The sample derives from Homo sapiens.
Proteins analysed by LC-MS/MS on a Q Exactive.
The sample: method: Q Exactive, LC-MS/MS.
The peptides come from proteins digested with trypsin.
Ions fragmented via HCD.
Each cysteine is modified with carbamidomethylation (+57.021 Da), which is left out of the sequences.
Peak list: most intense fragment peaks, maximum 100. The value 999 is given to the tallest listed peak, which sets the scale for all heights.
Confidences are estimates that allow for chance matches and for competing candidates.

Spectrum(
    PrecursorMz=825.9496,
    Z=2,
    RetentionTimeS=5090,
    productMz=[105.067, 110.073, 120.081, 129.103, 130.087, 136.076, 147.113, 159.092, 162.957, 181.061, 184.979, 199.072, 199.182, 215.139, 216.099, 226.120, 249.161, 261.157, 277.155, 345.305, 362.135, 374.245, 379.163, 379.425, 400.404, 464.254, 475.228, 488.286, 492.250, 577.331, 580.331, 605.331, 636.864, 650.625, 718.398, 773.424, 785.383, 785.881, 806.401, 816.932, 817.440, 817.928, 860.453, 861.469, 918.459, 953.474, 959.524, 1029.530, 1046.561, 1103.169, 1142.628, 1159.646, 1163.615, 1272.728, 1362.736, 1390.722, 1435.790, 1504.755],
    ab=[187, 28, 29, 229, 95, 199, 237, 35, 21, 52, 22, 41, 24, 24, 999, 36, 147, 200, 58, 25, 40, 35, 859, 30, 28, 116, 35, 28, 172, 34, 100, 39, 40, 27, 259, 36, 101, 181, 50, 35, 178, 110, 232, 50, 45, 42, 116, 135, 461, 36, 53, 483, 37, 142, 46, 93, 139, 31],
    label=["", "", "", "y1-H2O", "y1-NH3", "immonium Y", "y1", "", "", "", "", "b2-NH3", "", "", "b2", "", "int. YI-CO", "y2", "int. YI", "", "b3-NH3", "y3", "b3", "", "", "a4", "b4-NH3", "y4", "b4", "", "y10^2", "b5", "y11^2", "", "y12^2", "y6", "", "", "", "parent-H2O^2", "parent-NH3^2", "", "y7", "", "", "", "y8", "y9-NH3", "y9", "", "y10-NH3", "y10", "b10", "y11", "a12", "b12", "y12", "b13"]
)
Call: SQYILSVSRENLNK, 99%
PTMs: none; Molecular formula: C71H119N21O24; Error: +6.6 ppm; Share of listed intensity explained: 83%; Bonds covered: 11 of 13; From protein: Kynurenine 3-monooxygenase (KMO, O15229); Location: 103-116; Organism: Homo sapiens; Residues the ladder does not order: S1-Q2, R9-E10